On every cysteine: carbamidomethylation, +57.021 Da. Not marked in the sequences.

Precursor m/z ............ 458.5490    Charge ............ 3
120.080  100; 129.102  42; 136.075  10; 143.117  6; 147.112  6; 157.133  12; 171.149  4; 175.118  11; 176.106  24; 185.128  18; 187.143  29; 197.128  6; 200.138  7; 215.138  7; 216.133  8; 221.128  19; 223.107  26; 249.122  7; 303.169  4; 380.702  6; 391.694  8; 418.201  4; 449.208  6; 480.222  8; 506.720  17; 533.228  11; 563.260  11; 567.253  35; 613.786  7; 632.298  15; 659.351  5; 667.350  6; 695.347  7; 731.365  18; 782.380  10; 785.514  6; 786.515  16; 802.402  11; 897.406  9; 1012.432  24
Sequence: FTIDDSKSSSMR, confident, 99%
PTMs: none
Chemical formula: C56H92N16O22S
Theoretical neutral mass: 1372.6293 Da
Share of listed intensity explained: 56%
Bonds covered: 9 of 11
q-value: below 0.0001
Taxon: Fervidobacterium pennivorans
Neutral mass: 1372.625 Da
Termini: one end was not made by the enzyme
Peak annotations:
120.080 → immonium F
175.118 → y1
187.143 → int(TI-CO)
197.128 → int(TI-H2O)
215.138 → int(TI)
216.133 → int(SK)
221.128 → a2
249.122 → b2
391.694 → y7++
449.208 → y8++
480.222 → y4
506.720 → y9++
563.260 → y10++
567.253 → y5
613.786 → y11++
695.347 → y6
782.380 → y7
897.406 → y8
1012.432 → y9

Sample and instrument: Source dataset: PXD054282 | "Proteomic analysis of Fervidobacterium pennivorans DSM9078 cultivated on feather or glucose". In terms of species, the sample is from Fervidobacterium pennivorans DSM 9078. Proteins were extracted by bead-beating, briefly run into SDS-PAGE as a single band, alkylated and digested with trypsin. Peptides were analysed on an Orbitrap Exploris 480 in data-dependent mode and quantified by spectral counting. Sample conditions: strain: DSM 9078; genome: CP003260. Protease: trypsin. The instrument was Orbitrap Exploris 480.